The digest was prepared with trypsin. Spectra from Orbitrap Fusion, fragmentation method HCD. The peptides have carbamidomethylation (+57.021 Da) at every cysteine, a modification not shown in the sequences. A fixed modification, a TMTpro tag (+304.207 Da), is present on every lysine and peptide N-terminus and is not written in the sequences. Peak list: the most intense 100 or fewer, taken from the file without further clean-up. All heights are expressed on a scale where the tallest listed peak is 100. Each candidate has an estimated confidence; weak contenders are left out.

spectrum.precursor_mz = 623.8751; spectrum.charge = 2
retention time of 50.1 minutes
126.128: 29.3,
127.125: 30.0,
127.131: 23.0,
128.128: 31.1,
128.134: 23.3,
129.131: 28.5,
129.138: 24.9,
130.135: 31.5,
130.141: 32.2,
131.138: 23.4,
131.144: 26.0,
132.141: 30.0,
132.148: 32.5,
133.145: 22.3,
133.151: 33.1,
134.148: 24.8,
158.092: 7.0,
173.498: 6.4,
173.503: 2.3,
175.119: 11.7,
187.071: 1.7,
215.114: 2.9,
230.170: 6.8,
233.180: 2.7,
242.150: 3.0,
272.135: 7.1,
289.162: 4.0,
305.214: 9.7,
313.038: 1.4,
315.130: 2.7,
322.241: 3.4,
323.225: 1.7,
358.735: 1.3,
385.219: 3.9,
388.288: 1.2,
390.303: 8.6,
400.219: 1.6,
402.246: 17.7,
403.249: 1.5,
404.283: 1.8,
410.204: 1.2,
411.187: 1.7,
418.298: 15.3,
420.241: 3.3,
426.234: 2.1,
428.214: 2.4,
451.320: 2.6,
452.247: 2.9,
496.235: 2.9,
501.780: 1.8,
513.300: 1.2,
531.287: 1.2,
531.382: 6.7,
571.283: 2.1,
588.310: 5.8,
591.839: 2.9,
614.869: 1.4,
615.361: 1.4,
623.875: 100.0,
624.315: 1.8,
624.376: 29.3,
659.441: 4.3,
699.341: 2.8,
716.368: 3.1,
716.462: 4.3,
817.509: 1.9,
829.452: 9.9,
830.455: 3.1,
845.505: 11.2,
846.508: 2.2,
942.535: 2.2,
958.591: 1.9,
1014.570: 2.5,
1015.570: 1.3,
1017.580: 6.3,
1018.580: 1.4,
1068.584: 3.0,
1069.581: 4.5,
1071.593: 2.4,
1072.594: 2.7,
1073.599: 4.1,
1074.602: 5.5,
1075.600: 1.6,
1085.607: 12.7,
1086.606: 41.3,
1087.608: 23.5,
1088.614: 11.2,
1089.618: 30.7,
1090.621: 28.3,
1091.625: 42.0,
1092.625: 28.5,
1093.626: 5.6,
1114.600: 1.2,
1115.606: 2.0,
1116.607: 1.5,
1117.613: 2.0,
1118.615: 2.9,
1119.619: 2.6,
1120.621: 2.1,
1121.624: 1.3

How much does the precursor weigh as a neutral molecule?
Multiplying (m/z − 1.00728) by 2 gives a neutral mass of 1245.736 Da.

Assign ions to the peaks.
175.119 is y1; 289.162 is y3; 402.246 is y4; 531.287 is y5; 588.310 is y6; 716.368 is y7; 829.452 is y8; 418.298 is b1; 531.382 is b2; 659.441 is b3; 716.462 is b4; 845.505 is b5; 958.591 is b6; 158.092 is y1-NH3; 215.114 is y2-NH3; 272.135 is y3-NH3; 385.219 is y4-NH3; 571.283 is y6-NH3; 699.341 is y7-NH3; 390.303 is a1; 817.509 is a5; 614.869 is p-H2O(2+); 615.361 is p-NH3(2+); 623.875 is p(2+); 315.130 is int QGE; 428.214 is int LQGE; 305.214 is intact tag; 126.128 is tag reporter; 127.125 is tag reporter; 127.131 is tag reporter; 128.128 is tag reporter; 128.134 is tag reporter; 129.131 is tag reporter; 129.138 is tag reporter; 130.135 is tag reporter; 130.141 is tag reporter; 131.138 is tag reporter; 131.144 is tag reporter; 132.141 is tag reporter; 132.148 is tag reporter; 133.145 is tag reporter; 133.151 is tag reporter; 134.148 is tag reporter; 403.249 is y4 M+1; 624.376 is p(2+) M+1; 830.455 is y8 M+1; 846.508 is b5 M+1

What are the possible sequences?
{"ILQGELGGR": 0.99}

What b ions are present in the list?
b1, b2, b3, b4, b5 and b6.

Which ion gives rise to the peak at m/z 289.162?
m/z 289.162 is identified as y3, representing the last 3 residues (GGR), charge 1+.

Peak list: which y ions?
y1, y3, y4, y5, y6, y7 and y8.

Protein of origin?
Spectrin, beta, non-erythrocytic 4 (Sptbn4, A0A0G2K677), residues 747 to 755.